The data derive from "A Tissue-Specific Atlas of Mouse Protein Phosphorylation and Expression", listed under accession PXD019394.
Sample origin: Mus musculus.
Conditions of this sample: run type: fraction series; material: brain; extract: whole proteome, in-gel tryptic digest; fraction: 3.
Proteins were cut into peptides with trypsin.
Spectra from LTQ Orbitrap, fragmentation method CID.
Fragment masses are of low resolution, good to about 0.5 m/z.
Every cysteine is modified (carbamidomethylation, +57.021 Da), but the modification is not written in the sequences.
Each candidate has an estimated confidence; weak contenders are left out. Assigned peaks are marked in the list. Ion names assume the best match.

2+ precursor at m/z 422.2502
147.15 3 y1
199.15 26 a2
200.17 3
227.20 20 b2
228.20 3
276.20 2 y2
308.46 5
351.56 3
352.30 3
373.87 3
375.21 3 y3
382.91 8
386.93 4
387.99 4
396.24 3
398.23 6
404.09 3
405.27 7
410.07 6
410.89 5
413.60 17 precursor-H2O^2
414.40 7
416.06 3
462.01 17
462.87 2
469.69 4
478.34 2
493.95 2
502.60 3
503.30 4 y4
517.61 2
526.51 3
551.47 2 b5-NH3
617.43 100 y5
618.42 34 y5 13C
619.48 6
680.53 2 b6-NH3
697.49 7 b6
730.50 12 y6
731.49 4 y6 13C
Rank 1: ILNQVEK (very high, 99%)
Mods: none | Share of listed intensity explained: 67% | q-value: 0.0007 | Source protein: Rap guanine nucleotide exchange factor 2 (Rapgef2, Q8CHG7) | Species: Mus musculus | Precursor neutral mass: 842.486 Da